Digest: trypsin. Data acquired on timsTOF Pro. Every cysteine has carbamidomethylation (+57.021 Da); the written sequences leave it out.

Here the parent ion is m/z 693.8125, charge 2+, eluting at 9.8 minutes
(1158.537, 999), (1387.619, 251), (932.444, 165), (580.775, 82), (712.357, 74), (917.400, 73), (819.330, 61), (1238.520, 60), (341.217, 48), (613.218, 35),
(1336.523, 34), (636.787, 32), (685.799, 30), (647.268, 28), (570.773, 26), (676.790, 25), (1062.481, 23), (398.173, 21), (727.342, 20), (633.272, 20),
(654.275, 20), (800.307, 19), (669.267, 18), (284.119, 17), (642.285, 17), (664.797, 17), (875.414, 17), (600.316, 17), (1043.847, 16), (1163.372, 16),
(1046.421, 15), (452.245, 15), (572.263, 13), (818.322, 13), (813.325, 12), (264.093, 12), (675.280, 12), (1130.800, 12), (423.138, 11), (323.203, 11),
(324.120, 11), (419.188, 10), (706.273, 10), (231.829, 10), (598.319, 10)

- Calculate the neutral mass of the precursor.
  M = (m/z − 1.00728) × 2 = 1385.610 Da.

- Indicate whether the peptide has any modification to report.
  No, none to report.

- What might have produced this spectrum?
  NNPEGYNQEPPK
Probability correct: 0.99

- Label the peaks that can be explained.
  1158.537 -> y10 | 932.444 -> y8 | 712.357 -> y6 | 341.217 -> y3 | 636.787 -> y11(2+) | 570.773 -> y10-H2O(2+) | 875.414 -> y7 | 1046.421 -> b9 | 452.245 -> y4-H2O | 675.280 -> b6 | 598.319 -> y5

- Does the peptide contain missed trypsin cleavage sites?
  The peptide contains none.